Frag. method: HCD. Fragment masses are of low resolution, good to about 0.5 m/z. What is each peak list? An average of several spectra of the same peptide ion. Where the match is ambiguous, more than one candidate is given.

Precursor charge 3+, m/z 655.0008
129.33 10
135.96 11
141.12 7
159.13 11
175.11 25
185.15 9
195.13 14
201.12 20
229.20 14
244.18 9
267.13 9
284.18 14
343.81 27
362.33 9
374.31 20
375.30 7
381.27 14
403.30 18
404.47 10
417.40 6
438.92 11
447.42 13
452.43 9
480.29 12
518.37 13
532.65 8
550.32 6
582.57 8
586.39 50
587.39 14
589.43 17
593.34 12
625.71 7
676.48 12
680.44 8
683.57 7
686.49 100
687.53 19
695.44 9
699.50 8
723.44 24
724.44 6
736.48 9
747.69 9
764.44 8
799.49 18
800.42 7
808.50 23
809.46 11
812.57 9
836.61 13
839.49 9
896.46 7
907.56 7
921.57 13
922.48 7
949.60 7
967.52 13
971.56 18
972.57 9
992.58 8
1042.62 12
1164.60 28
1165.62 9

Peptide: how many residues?
Residues: 18.

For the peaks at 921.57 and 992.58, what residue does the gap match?
It works out to 71.01, which fits alanine (A) (residue mass 71.04).

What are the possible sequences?
LDLSHNQLAGDLPADIDR
P(correct): 99%

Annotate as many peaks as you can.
{"y1": 175.11, "y3": 403.30, "y4": 518.37, "y5": 589.43, "y6": 686.49, "y6++": 343.81, "y7": 799.49, "y9": 971.56, "y10": 1042.62, "y13++": 699.50, "b2": 229.20, "b6": 680.44, "b7": 808.50, "b8": 921.57, "b9": 992.58, "b11": 1164.60, "b14++": 723.44, "y8-H2O": 896.46, "a2": 201.12, "y6 isotope": 687.53, "y7 isotope": 800.42, "b7 isotope": 809.46, "b8 isotope": 922.48, "y9 isotope": 972.57, "b11 isotope": 1165.62}